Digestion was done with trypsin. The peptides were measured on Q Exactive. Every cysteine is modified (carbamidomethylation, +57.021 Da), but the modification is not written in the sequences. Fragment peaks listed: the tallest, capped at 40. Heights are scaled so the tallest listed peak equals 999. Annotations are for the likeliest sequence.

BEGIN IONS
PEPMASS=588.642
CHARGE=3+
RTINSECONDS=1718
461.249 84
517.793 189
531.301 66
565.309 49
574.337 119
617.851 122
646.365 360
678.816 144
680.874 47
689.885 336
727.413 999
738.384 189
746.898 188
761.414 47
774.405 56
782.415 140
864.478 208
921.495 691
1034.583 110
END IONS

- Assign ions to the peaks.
  727.413	y6
921.495	y8
646.365	y12²⁺
689.885	y13²⁺
864.478	y7
517.793	y9²⁺
738.384	y14-NH3²⁺
746.898	y14²⁺
782.415	y15²⁺
617.851	y11²⁺
574.337	y10²⁺
1034.583	y9
461.249	y8²⁺
531.301	y4
680.874	y13-H2O²⁺

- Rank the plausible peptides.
  EAANSGSLIGHPVENLR
Probability correct: 0.99
Other possibilities: none close